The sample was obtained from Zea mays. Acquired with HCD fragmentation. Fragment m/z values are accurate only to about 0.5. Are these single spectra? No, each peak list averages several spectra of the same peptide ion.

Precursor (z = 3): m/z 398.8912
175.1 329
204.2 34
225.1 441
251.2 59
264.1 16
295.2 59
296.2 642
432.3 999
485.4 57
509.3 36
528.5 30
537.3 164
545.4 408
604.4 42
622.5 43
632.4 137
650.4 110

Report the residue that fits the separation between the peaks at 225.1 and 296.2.
The peaks are 71.1 apart, matching alanine (A) with residue mass 71.0.

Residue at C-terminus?
R, arginine.

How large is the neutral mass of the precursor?
In daltons, 1193.652, from (m/z − 1.00728) × 3.

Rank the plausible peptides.
SHAPGSIISVAR
Reliability: high

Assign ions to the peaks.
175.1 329 y1
204.2 34 ?
225.1 441 b2
251.2 59 ?
264.1 16 ?
295.2 59 ?
296.2 642 b3
432.3 999 y4
485.4 57 ?
509.3 36 ?
528.5 30 y5-NH3
537.3 164 b6
545.4 408 y5
604.4 42 ?
622.5 43 ?
632.4 137 b7-H2O
650.4 110 b7

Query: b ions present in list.
b2, b3, b6 and b7.

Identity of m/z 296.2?
Ion: b3. m/z: 296.2. Corresponds to the first 3 residues (SHA), charge 1+.

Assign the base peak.
Identity of m/z 432.3: y4 - the last 4 residues (SVAR), charge 1+.